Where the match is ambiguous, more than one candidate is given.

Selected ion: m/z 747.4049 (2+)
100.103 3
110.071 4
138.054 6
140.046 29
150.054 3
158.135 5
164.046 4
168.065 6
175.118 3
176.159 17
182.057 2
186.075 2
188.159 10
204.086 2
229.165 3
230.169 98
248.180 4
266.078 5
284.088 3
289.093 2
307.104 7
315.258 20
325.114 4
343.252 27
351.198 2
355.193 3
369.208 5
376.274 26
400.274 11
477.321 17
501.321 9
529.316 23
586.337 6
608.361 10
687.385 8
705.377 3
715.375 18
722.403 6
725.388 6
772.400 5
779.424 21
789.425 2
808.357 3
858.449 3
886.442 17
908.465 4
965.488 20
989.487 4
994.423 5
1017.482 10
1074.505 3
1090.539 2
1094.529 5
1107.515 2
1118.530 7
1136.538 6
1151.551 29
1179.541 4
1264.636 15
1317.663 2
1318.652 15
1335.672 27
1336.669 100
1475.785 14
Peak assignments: tag ion = 230.169 | a1 = 315.258 | b1 = 343.252 | y1 = 376.274 | b2 = 400.274 | y2 = 477.321 | a3 = 501.321 | b3 = 529.316 | b4 = 586.337 | y3 = 608.361 | a5 = 687.385 | y4-NH3 = 705.377 | b5 = 715.375 | y4 = 722.403 | b6 = 772.400 | y5 = 779.424 | a7 = 858.449 | b7 = 886.442 | y6 = 908.465 | y7 = 965.488 | a8 = 989.487 | b8 = 1017.482 | a9 = 1090.539 | y8 = 1094.529 | b9 = 1118.530 | y9 = 1151.551
Putative IDs:
* (+229.16)-LGEGEGNMTK(+229.16) | 99%
Explained intensity: 55%
Cleavages seen: 9 of 9
Protein: Sorting nexin (NEMVEDRAFT_v1g161158, A7RP73)
Observed mass: 1492.795 Da
Residues the ladder does not order: none

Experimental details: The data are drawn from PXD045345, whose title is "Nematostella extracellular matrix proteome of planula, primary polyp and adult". Sampled organism(s): Nematostella vectensis. Recorded for this sample: material: decellularized mesoglea (extracellular matrix). Enzyme used for proteolysis: trypsin. MS/MS acquired on Q Exactive.